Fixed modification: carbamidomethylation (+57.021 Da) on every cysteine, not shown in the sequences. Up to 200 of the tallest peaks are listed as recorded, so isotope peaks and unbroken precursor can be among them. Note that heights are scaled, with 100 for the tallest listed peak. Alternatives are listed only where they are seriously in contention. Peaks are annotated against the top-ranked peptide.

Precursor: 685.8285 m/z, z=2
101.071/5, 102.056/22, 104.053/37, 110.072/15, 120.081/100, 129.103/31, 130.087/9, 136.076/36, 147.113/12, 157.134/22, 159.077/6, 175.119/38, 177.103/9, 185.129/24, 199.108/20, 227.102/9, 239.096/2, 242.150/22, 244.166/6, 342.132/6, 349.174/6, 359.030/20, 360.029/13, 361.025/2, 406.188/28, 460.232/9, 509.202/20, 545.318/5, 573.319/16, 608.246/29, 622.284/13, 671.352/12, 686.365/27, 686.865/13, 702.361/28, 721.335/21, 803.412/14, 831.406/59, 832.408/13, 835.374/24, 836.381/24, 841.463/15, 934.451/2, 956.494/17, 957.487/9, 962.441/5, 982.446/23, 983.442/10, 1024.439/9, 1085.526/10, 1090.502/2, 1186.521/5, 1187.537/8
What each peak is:
175.119	y1
406.188	y3
608.246	y5
721.335	y6
835.374	y7
982.446	y8
185.129	b2
242.150	b3
157.134	a2
120.081	Imm-F
983.442	y8 iso1
Potential peptides:
* LAGFFNLSDACR [0.99]
Mods: only the fixed ones; Chemical formula: C60H91N17O18S; Calculated monoisotopic mass: 1369.6449 Da; Error: -1.8 ppm; Backbone bonds with an ion: 8 of 11; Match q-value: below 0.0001; Precursor neutral mass: 1369.642 Da; Order not fixed by the main ion series: L1-A2, S8-D9, A10-C11
Further peaks fit a co-eluting peptide: RMTAIEEMAGMDVLCSDK/3 at m/z 686.31, with y1 147.113, y3 349.174, b4 460.232, y4 509.202, b5 573.319, y5 622.284, b6 702.361, b7 831.406, y7 836.381, b8 962.441, y9 1024.439, b10 1090.502

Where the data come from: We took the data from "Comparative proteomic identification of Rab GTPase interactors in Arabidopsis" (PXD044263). The analysed material came from Arabidopsis thaliana. Experimental condition: strain: Col-0; material: roots; treatment: naphthyl acetic acid; dose: 5 µM; time: 3 days after treatment (17 days growth); medium: 0.3x Murashige and Skoog, 1% sucrose, liquid; extract: anti-GFP co-immunoprecipitation of crosslinked microsomes. The proteins underwent trypsin digestion. The peptides were measured on Q Exactive.